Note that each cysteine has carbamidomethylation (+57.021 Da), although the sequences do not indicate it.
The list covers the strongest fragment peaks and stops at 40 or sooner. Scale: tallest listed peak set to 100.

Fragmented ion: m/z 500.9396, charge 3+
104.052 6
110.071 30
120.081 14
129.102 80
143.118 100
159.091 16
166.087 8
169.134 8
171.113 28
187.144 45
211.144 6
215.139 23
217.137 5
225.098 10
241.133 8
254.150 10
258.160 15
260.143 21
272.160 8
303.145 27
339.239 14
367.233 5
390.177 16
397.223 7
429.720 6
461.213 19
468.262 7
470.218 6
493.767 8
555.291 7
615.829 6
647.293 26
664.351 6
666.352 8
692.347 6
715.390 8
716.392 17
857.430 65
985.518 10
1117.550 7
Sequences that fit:
  GLTLMKPLWASHF (almost certain, 99%)
Theoretical neutral mass: 1499.7959 Da
Mass error: +0.7 ppm
Explained intensity: 74%
Backbone bonds with an ion: 9 of 12
Source protein: Glutaminase A (SMACR_02525, A0A8S8ZQD4)
Location: 307-319
Species: Sordaria macrospora
Stretches of unproven order: G1-L2, L4-M5, P7-L8
Fragment ions:
166.087: y(1)
303.145: y(2)
390.177: y(3)
461.213: y(4)
647.293: y(5)
857.430: y(7)
985.518: y(8)
171.113: b(2)
272.160: b(3)
254.150: b(3)-H2O
367.233: b(4)-H2O
143.118: a(2)
187.144: int(LT-CO)
211.144: int(PL)
215.139: int(LT)
225.098: int(SH)
260.143: int(MK)
339.239: int(KPL)
397.223: int(PLW)
468.262: int(PLWA)
555.291: int(PLWAS)
692.347: int(PLWASH)
104.052: Imm-M
110.071: Imm-H
120.081: Imm-F
159.091: Imm-W

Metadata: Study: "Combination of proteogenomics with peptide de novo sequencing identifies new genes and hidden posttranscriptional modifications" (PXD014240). This sample is of Sordaria macrospora origin. Sample details: strain: R19027 (wild type); genotype: wild type; genome: PRJNA391581; material: mycelium; time: 7 days; medium: BMM liquid medium; method: trypsin digestion, pH 8. The protease used was trypsin.